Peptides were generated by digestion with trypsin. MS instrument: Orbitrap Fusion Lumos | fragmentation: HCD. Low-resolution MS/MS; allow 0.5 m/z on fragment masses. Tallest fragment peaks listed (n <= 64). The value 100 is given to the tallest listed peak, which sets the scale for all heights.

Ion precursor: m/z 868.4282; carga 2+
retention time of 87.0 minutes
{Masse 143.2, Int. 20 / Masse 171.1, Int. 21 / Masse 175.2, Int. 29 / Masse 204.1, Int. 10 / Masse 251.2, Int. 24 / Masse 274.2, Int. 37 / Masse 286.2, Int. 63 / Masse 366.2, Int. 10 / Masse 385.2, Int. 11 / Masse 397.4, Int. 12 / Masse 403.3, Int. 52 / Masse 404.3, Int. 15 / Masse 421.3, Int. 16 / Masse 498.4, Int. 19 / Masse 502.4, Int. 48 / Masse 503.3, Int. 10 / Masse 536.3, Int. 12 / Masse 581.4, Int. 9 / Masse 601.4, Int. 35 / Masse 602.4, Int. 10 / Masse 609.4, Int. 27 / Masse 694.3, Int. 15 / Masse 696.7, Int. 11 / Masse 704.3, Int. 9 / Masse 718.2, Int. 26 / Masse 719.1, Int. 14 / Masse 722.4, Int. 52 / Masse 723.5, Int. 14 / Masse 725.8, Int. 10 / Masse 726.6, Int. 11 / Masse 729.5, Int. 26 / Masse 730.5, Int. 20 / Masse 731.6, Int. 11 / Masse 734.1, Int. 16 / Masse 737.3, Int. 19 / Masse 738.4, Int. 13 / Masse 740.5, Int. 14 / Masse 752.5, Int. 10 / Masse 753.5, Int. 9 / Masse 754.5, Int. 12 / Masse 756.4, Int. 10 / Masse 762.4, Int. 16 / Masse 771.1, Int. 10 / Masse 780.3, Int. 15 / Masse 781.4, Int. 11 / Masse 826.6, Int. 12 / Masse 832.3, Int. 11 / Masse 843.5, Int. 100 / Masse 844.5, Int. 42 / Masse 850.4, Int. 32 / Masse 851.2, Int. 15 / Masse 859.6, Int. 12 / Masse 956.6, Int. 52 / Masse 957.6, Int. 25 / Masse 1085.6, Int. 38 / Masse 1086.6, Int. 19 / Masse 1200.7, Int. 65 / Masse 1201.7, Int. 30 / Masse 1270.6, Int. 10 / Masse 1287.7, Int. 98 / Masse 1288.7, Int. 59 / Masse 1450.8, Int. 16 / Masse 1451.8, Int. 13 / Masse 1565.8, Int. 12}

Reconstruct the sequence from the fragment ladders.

Neutral precursor mass: 1734.842 Da, from m/z 868.4282 at charge 2+.

y ladder as read from the C-terminus, with water plus a proton (19.018) as the base:
y1 175.2: +156.2 = R
y2 274.2: +99.0 = V
y3 403.3: +129.1 = E
y4 502.4: +99.1 = V
y5 601.4: +99.0 = V
y6 729.5: +128.1 = K/Q
y7 843.5: +114.0 = N
y8 956.6: +113.1 = L/I
y9 1085.6: +129.0 = E
y10 1200.7: +115.1 = D
y11 1287.7: +87.0 = S
y12 1450.8: +163.1 = Y
y13 1565.8: +115.0 = D
Between the last y ion and the whole peptide (MH+): 170.0 = a gap, perhaps A + V, or G + L/I

b series read N-terminus first; origin at a proton (1.007):
b2 171.1: +170.1 = a gap, perhaps A + V, or G + L/I
b3 286.2: +115.1 = D
b5 536.3: +250.1 = a gap, perhaps C + F, or C + M(+15.99), or H + L/I, or S + Y
b7 780.3: +244.0 = a gap, perhaps D + E, or F + P, or L/I + M, or M(+15.99) + P

The steps fix (170.1 Da)DYSDELN(K/Q)VVEVR, where a mass stands for residues that they leave open. Leu and Ile weigh the same, so both are written L.

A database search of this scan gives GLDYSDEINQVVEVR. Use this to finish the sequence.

The gap of 170.1 is GL, calculated 170.106.
Calculated mass 1734.842 Da; observed 1734.842 Da.

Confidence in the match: almost certain
Fragment assignments: 843.5 is y7, 1287.7 is y11, 1200.7 is y10, 286.2 is b3, 1288.7 is y11 13C, 403.3 is y3, 956.6 is y8, 502.4 is y4, 844.5 is y7 13C, 1085.6 is y9, 274.2 is y2, 601.4 is y5, 1201.7 is y10 13C, 175.2 is y1, 729.5 is y6, 957.6 is y8 13C, 171.1 is b2, 143.2 is a2, 1086.6 is y9 13C, 421.3 is a4, 1450.8 is y12, 762.4 is b7-H2O, 780.3 is b7, 404.3 is y3 13C, 1451.8 is y12 13C, 1565.8 is y13, 859.6 is precursor-H2O++, 536.3 is b5, 602.4 is y5 13C, 503.3 is y4 13C, 1270.6 is y11-NH3